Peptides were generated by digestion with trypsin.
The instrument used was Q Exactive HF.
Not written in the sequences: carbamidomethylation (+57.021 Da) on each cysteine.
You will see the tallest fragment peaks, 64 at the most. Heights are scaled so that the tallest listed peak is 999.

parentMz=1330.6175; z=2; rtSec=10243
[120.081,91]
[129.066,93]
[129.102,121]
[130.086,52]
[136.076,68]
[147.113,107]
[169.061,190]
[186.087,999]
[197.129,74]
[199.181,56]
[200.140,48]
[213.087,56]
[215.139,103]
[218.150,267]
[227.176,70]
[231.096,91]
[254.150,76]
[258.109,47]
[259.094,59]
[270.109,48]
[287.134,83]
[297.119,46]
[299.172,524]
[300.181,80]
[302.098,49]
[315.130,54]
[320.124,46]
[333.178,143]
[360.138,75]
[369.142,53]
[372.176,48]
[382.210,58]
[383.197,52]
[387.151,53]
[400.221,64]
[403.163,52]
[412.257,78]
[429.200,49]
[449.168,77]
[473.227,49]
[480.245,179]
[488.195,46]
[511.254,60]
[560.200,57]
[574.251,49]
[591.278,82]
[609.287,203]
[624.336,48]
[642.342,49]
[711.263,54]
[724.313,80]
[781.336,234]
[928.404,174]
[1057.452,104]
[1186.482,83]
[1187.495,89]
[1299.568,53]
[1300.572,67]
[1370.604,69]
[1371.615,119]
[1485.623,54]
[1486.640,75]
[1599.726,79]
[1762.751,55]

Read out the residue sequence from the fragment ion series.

Precursor m/z 1330.6175 at 2+ works out to 2659.220 Da neutral mass.

The y series is read from the C-terminus and starts from water plus a proton (19.018):
y1 147.113: +128.095 = K
y2 218.150: +71.037 = A
y3 333.178: +115.028 = D
y4 480.245: +147.067 = F
y5 609.287: +129.042 = E
y6 724.313: +115.026 = D
y7 781.336: +57.023 = G
y8 928.404: +147.068 = F
y9 1057.452: +129.048 = E
y10 1186.482: +129.030 = E
y11 1299.568: +113.086 = L/I
y12 1370.604: +71.036 = A
y13 1485.623: +115.019 = D
Going from the last y ion to the whole peptide (MH+): 1174.60 = unidentified residues

Series: b; read from: N-terminus; start: a proton (1.007):
b2 186.087: +185.080 = a gap (could be A + N, or G + Q, in either order)
b3 299.172: +113.085 = L/I
b4 412.257: +113.085 = L/I
b6 642.342: +230.085 = a gap (could be E + T, in either order)

Between the cleavages of b 642.342 and y 1485.623, by the precursor mass: 533.27 = unidentified residues

From these steps alone: [185.080 Da]LL[230.085 Da][533.27 Da]DALEEFGDEFDAK. L stands for leucine or isoleucine, which have the same mass.

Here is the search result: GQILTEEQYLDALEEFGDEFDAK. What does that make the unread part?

185.080: GQ, 185.080 by calculation
230.085: TE, 230.090 by calculation
533.27: EQYL, 533.249 by calculation
Calculated mass 2659.218 Da; observed 2659.220 Da.

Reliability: very high
Annotated peaks: 147.113 = y1; 218.150 = y2; 333.178 = y3; 480.245 = y4; 609.287 = y5; 724.313 = y6; 781.336 = y7; 928.404 = y8; 1057.452 = y9; 1186.482 = y10; 1299.568 = y11; 1370.604 = y12; 1485.623 = y13; 186.087 = b2; 299.172 = b3; 412.257 = b4; 642.342 = b6; 129.102 = y1-H2O; 130.086 = y1-NH3; 200.140 = y2-H2O; 591.278 = y5-H2O; 169.061 = b2-NH3; 624.336 = b6-H2O; 197.129 = int. LT-H2O; 199.181 = int. IL-CO; 213.087 = int. TE-H2O; 215.139 = int. LT; 227.176 = int. IL; 231.096 = int. TE; 258.109 = int. EQ; 259.094 = int. EE; 302.098 = int. GDE; 320.124 = int. FGD; 360.138 = int. TEE; 369.142 = int. EEQ-H2O; 372.176 = int. LEE; 387.151 = int. EEQ; 429.200 = int. DALE; 449.168 = int. EFGD; 473.227 = int. LTEE; 488.195 = int. TEEQ; 120.081 = imm. F; 136.076 = imm. Y; 1187.495 = y10 M+1; 1300.572 = y11 M+1